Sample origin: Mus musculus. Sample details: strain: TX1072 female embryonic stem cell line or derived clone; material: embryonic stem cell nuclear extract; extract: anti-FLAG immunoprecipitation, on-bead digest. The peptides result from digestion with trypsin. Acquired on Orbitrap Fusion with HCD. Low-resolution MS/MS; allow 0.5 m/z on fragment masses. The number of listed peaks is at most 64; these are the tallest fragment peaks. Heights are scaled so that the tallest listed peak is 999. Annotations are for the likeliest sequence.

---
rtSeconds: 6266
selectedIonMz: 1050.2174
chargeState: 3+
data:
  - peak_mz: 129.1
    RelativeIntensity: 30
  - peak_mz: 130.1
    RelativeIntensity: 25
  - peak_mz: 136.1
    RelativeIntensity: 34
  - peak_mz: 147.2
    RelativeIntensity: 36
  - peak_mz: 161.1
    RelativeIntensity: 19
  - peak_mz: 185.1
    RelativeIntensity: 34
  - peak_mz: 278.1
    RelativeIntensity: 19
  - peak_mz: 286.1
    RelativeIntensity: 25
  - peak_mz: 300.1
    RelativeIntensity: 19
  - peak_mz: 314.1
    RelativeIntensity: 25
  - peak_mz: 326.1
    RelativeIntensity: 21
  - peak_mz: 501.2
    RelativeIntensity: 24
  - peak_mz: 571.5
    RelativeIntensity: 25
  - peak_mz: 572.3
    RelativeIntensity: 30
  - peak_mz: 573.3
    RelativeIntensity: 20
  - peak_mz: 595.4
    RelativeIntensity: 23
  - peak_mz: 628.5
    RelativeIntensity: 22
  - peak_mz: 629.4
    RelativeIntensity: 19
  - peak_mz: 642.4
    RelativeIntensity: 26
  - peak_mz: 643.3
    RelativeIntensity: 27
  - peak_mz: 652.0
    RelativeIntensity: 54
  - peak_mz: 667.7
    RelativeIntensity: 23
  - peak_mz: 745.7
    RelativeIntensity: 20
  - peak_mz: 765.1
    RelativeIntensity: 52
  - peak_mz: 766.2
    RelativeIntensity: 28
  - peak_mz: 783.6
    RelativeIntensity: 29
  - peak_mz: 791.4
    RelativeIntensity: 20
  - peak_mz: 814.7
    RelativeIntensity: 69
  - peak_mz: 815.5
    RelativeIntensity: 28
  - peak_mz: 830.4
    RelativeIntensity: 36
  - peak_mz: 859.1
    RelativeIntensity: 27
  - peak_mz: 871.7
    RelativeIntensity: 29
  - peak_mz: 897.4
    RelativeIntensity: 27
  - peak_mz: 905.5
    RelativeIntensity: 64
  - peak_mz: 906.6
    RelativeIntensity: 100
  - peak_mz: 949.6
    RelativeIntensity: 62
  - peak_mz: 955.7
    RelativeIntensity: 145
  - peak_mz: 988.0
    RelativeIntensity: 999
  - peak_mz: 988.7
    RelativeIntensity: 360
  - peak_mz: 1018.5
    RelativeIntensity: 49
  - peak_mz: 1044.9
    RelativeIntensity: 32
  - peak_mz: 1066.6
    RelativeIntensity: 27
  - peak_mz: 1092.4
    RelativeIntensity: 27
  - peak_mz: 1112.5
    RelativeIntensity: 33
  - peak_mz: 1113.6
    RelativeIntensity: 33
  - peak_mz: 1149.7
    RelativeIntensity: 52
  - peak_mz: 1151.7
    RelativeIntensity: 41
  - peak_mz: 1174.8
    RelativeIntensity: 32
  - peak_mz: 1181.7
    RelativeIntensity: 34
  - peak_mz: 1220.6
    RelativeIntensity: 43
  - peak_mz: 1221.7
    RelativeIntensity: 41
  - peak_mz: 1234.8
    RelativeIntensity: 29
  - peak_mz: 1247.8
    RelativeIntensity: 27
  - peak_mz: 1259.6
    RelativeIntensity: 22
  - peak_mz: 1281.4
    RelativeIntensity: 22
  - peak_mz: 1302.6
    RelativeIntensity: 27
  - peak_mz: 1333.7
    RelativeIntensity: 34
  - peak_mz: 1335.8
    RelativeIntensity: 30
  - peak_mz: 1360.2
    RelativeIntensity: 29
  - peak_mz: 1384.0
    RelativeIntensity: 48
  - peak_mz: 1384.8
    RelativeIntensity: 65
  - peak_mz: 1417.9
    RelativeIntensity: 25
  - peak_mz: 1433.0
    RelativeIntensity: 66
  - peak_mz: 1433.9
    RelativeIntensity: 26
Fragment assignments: 147.2: y1+ | 905.5: y8+ | 1018.5: y9+ | 1149.7: y10+ | 1333.7: y12+ | 1234.8: y21++ | 1384.0: y24++ | 988.0: y26+++ | 286.1: b3+ | 859.1: b15++ | 1302.6: b23++ | 906.6: b24+++ | 129.1: y1-H2O+ | 161.1: a2+
Proposed sequence: GMPPPSNWRQPELPEVIAMLGFRLDAVK, probability 0.90
PTMs: none
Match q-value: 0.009
Residues the ladder does not order: G1-M2, P5-N7, W8-E15, I17-A18, G21-R23, D25-V27